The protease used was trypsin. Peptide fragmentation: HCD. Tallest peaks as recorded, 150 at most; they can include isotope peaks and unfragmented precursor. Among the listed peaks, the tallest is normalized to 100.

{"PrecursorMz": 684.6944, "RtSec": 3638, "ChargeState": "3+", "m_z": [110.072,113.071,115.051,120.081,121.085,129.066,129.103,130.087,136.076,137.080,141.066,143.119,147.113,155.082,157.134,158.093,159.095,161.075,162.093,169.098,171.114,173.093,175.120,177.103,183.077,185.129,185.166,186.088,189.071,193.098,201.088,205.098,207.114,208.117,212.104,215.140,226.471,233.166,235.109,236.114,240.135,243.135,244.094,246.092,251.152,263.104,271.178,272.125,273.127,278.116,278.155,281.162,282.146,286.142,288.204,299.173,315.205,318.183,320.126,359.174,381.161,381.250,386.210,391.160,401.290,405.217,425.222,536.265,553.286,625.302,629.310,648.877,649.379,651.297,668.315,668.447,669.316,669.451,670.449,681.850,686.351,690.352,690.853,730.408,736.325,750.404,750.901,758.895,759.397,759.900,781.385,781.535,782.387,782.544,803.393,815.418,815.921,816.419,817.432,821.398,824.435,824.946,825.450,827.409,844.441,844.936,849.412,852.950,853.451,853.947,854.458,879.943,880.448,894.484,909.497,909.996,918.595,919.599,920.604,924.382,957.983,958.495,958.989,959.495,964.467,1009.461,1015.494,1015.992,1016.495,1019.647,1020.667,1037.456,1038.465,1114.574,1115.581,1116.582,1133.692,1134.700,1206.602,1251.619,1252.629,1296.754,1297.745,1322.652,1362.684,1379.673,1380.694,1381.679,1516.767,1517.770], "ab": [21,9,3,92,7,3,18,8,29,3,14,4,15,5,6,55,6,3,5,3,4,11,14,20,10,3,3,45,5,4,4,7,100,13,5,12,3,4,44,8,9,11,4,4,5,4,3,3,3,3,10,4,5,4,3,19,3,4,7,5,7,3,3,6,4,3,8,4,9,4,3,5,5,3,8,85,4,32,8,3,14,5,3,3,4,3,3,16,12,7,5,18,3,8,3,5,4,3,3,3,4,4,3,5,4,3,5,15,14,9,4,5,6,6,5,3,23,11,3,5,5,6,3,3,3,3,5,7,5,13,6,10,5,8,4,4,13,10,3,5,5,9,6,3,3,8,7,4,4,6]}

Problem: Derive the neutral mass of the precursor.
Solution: Result 2051.061 Da; calc: (m/z − 1.00728) × 3.

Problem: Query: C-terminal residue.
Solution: R, arginine.

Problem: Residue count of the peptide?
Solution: Its length is 18 residues.

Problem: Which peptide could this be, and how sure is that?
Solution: SFIGMGYYNTHIPAVILR
Assignment confidence: very strong, 99%

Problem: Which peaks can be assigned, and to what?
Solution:
110.072  immonium H
120.081  immonium F
121.085  immonium F iso1
136.076  immonium Y
137.080  immonium Y iso1
143.119  int(IG-CO)
158.093  y1-NH3+
159.095  y1-NH3+ iso1
161.075  int(GM-CO)
169.098  int(PA)
171.114  int(IG)
175.120  y1+
189.071  int(GM)
207.114  a2+
208.117  a2+ iso1
235.109  b2+
236.114  b2+ iso1
246.092  int(GMG)
251.152  int(HI)
271.178  y2-NH3+
278.116  int(YN)
288.204  y2+
318.183  int(FIG)
359.174  int(IGMG)
381.250  int(IPAV)
401.290  y3+
405.217  b4+
536.265  b5+
648.877  y11++
649.379  y11++ iso1
668.447  y6+
669.451  y6+ iso1
670.449  y6+ iso2
730.408  y12++
750.404  y13-NH3++
750.901  y13-NH3++ iso1
781.535  y7+
782.544  y7+ iso1
824.435  y14++
844.441  y15-NH3++
844.936  y15-NH3++ iso1
852.950  y15++
853.451  y15++ iso1
853.947  y15++ iso2
909.497  y16++
909.996  y16++ iso1
918.595  y8+
919.599  y8+ iso1
920.604  y8+ iso2
1019.647  y9+
1133.692  y10+
1134.700  y10+ iso1
1296.754  y11+